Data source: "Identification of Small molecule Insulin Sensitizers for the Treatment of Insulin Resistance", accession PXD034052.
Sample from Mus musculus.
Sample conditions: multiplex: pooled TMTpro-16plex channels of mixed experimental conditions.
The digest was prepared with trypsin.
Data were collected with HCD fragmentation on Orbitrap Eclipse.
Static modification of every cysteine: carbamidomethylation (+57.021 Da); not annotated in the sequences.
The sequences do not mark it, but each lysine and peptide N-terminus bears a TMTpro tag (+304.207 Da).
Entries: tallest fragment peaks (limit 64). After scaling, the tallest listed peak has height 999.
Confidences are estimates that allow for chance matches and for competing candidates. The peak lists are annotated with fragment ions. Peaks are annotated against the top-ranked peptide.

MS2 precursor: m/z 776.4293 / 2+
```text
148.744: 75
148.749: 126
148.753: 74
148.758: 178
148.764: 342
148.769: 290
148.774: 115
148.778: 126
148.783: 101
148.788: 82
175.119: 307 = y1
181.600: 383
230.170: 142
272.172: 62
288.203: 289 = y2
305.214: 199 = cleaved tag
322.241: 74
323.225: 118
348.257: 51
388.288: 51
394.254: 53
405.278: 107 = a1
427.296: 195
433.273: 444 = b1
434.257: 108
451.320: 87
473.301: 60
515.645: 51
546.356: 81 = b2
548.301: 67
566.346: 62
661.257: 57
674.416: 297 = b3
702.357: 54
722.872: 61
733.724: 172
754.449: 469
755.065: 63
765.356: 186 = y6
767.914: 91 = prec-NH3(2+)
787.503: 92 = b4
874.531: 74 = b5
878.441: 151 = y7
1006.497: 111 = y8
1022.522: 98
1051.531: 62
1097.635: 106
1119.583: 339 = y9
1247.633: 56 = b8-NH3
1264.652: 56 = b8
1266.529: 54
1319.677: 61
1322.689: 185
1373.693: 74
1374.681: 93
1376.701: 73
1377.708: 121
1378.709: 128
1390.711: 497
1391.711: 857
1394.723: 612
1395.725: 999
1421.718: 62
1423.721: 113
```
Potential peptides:
#1 QLQLSCTELR, probability 99%
Modifications: only the fixed ones; Elemental formula: C59[13C]7H115N17[15N]2O21S; Precursor error: +1.9 ppm; Share of listed intensity explained: 26%; Bonds covered: 7 of 9; Organism: Mus musculus; Measured neutral mass: 1550.844 Da; Peptide ends: one end was not made by the enzyme; Stretches of unproven order: C6-E8